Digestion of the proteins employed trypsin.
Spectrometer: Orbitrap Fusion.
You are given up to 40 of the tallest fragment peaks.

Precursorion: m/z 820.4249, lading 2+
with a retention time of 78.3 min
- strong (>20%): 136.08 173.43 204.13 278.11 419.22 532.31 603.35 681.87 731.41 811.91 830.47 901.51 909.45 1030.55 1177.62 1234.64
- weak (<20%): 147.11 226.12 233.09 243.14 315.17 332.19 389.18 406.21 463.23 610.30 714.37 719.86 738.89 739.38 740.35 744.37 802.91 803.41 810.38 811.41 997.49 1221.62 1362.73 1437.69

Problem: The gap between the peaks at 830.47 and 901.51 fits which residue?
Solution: A gap of 71.04 fits alanine (A), residue mass 71.04.

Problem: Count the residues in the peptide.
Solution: 15 residues.

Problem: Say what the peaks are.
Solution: {"y1 +K": 147.11, "y2 +G": 204.13, "y3 +Q": 332.19, "y4 +S": 419.22, "y5 +L": 532.31, "y6 +A": 603.35, "y7 +Q": 731.41, "y8 +V": 830.47, "y9 +A": 901.51, "y10 +E": 1030.55, "y11 +F": 1177.62, "y12 +G": 1234.64, "y13 +K": 1362.73, "y13++": 681.87, "y14++ +N": 738.89, "b2 +YN": 278.11, "b3 +K": 406.21, "b4 +G": 463.23, "b5 +F": 610.30, "b7 +EA": 810.38, "b8 +V": 909.45, "b11 +QAL": 1221.62, "y3-NH3": 315.17, "y7-NH3": 714.37, "b3-NH3": 389.18, "precursor-H2O++": 811.41, "precursor-NH3++": 811.91, "int. NK": 243.14, "imm. Y": 136.08}

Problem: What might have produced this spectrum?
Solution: YNKGFEAVQALSQGK
Est. probability: 99%

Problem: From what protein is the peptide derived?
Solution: Polar amino acid transport system substrate-binding protein (ABID13_003438, A0A3E2VPV0, Enterocloster citroniae), residues 198 to 212 (not unique: other genes encoding it, 2).

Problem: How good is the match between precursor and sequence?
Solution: The deviation from the calculated m/z of 820.4256 is -0.8 ppm.